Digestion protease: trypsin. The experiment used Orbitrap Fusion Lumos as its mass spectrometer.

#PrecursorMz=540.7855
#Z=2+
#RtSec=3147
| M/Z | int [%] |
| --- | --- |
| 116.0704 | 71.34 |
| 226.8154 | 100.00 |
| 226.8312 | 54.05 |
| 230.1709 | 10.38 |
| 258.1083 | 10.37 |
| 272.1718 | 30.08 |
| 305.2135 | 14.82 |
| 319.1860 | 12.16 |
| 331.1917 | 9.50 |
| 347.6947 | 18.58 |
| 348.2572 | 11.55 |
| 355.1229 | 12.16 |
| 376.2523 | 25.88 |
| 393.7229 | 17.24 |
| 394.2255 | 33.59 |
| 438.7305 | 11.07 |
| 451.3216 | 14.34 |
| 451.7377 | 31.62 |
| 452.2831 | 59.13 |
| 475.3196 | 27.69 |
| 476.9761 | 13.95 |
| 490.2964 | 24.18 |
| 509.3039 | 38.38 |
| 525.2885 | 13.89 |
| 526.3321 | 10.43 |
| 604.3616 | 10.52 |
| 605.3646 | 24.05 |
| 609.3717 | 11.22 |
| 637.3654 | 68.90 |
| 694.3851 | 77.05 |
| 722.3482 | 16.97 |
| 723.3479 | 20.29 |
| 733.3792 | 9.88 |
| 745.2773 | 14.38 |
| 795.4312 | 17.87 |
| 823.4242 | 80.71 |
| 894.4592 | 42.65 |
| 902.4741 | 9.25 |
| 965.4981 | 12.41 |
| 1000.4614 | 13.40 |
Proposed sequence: (tmtpro)-FGQGEAAP - 99%
Mods: a TMTpro tag on the N-terminus; Chemical formula: C42[13C]7H74N10[15N]2O15; Bond coverage: 7 of 7; Observed mass: 1079.556 Da; Specificity: one end was not made by the enzyme
Annotation:
ion	m/z
b(5)	823.4242
b(4)	694.3851
y(1)	116.0704
b(3)	637.3654
b(1)	452.2831
b(6)	894.4592
b(2)	509.3039
a(5)	795.4312
whole tag	305.2135
b(7)	965.4981
a(3)	609.3717
internal GEA	258.1083